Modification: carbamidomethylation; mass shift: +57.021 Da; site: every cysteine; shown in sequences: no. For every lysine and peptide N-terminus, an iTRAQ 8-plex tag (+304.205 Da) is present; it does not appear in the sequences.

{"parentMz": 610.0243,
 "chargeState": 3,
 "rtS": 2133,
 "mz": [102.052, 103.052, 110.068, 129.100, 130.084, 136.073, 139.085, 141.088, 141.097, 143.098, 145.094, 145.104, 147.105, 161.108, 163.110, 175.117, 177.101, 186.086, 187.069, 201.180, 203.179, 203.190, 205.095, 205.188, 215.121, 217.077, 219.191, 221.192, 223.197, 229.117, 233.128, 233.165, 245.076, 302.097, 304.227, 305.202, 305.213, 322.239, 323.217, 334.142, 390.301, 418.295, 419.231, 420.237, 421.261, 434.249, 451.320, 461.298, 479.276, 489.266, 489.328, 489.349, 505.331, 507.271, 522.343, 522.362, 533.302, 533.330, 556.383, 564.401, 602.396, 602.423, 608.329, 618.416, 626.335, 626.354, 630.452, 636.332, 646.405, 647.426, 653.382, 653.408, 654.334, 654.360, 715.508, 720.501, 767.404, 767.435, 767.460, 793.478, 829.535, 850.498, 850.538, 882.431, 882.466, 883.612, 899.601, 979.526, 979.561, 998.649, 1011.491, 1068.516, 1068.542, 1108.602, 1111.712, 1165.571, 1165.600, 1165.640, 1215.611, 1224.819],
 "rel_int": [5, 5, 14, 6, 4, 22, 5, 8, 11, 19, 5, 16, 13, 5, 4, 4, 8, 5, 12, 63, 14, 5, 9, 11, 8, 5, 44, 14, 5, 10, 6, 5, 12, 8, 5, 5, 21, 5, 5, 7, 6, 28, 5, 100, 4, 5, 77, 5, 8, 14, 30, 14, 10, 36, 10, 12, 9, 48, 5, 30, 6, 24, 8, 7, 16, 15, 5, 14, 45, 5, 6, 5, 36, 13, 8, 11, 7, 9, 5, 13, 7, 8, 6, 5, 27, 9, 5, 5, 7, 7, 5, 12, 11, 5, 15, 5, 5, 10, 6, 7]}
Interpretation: DLIFGEEGVLK 99%
Modifications: only the fixed ones
Formula: C70[13C]14H138N18[15N]2O24
Precursor mass error: -5.1 ppm
Protein match: Ketose-bisphosphate aldolase class-II family protein (DS421_19g645800, A0A6B9V6H0)
Residues: 76-86
Measured neutral mass: 1827.051 Da
Order taken from the database: none
Matched peaks: 451.32 [y(1)]; 564.40 [y(2)]; 720.50 [y(4)]; 420.24 [b(1)]; 533.33 [b(2)]; 646.41 [b(3)]; 793.48 [b(4)]; 850.50 [b(5)]; 979.53 [b(6)]; 1108.60 [b(7)]; 1165.60 [b(8)]; 1165.64 [y(8)-NH3]; 505.33 [a(2)]; 618.42 [a(3)]; 334.14 [internal FGE]; 305.21 [intact tag]

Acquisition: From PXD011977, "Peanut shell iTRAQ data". The sample was taken from Arachis hypogaea. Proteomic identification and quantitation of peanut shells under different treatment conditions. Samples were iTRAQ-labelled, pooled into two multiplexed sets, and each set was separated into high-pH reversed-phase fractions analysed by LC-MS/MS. Sample details: run type: fraction series; material: shell; extract: high-pH reversed-phase peptide fraction; itraq channels: mixed treatment conditions. enzyme=trypsin. Source instrument: TripleTOF 5600.